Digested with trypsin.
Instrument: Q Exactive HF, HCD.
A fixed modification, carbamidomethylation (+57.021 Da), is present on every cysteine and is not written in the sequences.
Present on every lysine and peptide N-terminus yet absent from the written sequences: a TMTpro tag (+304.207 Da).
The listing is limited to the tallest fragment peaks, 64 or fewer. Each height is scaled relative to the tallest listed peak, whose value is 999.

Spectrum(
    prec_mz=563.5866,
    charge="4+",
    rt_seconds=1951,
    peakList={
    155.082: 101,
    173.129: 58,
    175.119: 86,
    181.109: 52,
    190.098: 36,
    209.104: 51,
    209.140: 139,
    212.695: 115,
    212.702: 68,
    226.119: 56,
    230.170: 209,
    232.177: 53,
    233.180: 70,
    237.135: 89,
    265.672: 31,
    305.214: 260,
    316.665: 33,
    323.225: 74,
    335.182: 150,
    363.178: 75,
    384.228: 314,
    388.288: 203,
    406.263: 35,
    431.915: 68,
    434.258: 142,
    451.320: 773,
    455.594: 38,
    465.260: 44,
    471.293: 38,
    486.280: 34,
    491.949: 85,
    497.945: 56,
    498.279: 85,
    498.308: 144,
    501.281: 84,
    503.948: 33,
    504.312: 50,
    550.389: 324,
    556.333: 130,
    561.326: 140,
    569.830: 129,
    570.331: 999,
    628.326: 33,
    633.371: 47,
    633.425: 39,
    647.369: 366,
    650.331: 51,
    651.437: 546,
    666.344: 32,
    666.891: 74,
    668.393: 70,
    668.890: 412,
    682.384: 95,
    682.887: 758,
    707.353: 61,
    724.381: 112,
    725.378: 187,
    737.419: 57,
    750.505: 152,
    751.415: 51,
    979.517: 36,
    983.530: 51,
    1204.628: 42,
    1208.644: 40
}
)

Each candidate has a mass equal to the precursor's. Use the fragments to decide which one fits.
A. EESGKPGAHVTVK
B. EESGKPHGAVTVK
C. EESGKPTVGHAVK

A (EESGKPGAHVTVK).

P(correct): 99%
Annotation: b5^2 at 570.331, y1 at 451.320, b8^2 at 682.887, y3 at 651.437, b7^2 at 647.369, y2 at 550.389, tag ion at 305.214, y4 at 750.505, b1 at 434.258, b5-H2O^2 at 561.326, internal HV-CO at 209.140, internal PG at 155.082, internal HV at 237.135, b9^3 at 501.281, internal PGAH at 363.178, b4 at 707.353, internal PGA at 226.119, internal AH-CO at 181.109, b9^2 at 751.415, internal AH at 209.104, b3 at 650.331, y3-H2O at 633.425, y6-NH3^2 at 471.293, a1 at 406.263